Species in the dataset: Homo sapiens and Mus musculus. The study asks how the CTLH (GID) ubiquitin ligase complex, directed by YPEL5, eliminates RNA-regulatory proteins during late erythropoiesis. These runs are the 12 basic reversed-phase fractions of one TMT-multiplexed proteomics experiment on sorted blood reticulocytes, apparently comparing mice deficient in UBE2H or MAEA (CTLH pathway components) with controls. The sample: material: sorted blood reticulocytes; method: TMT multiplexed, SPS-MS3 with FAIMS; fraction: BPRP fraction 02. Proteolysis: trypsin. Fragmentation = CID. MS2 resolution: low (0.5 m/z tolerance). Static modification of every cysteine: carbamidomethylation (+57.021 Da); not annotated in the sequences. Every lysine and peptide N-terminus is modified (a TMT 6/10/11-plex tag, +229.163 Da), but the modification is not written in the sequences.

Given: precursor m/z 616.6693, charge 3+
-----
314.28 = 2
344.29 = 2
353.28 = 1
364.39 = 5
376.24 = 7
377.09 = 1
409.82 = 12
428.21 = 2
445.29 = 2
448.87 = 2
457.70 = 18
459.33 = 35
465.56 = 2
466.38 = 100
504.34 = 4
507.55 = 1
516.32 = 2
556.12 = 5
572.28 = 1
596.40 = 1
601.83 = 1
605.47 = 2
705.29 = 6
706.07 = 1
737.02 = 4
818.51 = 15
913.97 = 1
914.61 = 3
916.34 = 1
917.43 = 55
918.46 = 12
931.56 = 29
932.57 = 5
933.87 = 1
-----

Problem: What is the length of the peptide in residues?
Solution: The peptide is 12 residues long.

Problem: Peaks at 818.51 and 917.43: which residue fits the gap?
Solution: Subtraction gives 98.92, which matches the residue mass of valine (V) (99.07).

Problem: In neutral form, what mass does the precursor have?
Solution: A neutral mass of 1846.986 Da follows from (m/z − 1.00728) × 3.

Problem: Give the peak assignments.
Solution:
376.24  y1
504.34  y2
931.56  y6
466.38  y6^2
818.51  b5
409.82  b5^2
917.43  b6
459.33  b6^2
457.70  y6-NH3^2 or y6-H2O^2
377.09  y1 isotope
918.46  b6 isotope
932.57  y6 isotope

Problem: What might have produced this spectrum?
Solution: EVSCLVPESNQK - 99%

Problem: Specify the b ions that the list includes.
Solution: b5 and b6.

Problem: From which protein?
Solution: S-adenosylmethionine-dependent nucleotide dehydratase RSAD2 (RSAD2, Q8WXG1, Homo sapiens), residues 285 to 296; number of other genes with the same peptide: 1.